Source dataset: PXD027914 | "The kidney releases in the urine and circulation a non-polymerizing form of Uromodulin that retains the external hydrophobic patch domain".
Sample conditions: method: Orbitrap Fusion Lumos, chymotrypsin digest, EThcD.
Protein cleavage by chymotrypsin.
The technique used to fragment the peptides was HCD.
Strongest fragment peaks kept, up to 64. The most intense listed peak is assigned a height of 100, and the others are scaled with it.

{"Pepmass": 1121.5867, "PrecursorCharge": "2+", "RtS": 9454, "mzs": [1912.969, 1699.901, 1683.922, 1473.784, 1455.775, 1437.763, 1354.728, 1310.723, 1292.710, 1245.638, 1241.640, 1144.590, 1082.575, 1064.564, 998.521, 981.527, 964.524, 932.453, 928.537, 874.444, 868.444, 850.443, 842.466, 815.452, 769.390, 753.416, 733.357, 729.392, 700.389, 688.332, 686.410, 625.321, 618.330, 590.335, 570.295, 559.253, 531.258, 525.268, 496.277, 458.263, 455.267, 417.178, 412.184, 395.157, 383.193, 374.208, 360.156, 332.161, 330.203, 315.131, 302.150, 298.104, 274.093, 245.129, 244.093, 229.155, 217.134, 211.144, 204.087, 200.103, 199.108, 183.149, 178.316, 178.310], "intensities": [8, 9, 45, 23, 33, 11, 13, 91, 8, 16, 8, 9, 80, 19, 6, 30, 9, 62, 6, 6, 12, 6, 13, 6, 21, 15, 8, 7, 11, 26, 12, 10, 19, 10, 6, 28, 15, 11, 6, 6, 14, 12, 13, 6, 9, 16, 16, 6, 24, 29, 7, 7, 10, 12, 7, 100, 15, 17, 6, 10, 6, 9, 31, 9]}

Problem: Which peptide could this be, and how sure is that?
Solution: AQDPFPLYPGEVLEKDITPL
Conf.: 0.99

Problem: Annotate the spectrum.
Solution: int(TP) (199.108), b2 (200.103), y2-H2O (211.144), int(PF-CO) (217.134), y2 (229.155), int(QD) (244.093), int(PF) (245.129), b3-NH3 (298.104), b3 (315.131), y3 (330.203), int(DPF) (360.156), int(PLY) (374.208), int(PGEV) (383.193), b4-NH3 (395.157), b4 (412.184), int(PFPL) (455.267), int(KDIT) (458.263), int(PGEVL) (496.277), a5 (531.258), b5 (559.253), int(PFPLY) (618.330), int(PGEVLE) (625.321), y6 (686.410), b7 (769.390), y7 (815.452), y15^2 (842.466), y8 (928.537), b8 (932.453), y17^2 (964.524), y12-H2O (1292.710), y12 (1310.723), y13-H2O (1455.775), y13 (1473.784), y15 (1683.922), b17 (1912.969)